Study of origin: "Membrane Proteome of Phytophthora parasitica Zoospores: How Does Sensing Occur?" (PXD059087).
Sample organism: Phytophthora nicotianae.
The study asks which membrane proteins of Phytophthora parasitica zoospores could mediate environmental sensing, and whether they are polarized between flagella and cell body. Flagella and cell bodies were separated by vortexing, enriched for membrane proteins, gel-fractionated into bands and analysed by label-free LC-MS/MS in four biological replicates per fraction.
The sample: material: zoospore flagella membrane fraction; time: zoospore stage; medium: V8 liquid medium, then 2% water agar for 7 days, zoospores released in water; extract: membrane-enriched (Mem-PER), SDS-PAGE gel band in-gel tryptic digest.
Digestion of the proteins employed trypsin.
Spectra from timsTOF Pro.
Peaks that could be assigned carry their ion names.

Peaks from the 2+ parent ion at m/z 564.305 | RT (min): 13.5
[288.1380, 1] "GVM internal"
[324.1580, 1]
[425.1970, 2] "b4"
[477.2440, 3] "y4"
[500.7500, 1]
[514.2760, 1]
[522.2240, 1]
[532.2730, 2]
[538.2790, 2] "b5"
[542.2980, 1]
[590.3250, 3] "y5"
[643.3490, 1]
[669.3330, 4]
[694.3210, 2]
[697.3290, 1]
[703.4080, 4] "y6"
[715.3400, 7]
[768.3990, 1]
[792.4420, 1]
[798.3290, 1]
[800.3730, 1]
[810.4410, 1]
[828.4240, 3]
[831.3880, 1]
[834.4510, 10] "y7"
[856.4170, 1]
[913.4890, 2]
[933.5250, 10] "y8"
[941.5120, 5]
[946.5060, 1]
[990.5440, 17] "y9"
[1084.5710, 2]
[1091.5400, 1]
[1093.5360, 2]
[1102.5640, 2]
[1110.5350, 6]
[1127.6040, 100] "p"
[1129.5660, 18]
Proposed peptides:
* HGVMLINTSR 99%
Modifications: none; Chemical formula: C47H82N16O14S; Share of listed intensity explained: 67%; Measured neutral mass: 1126.595 Da; Order not shown by the fragments: N7-R10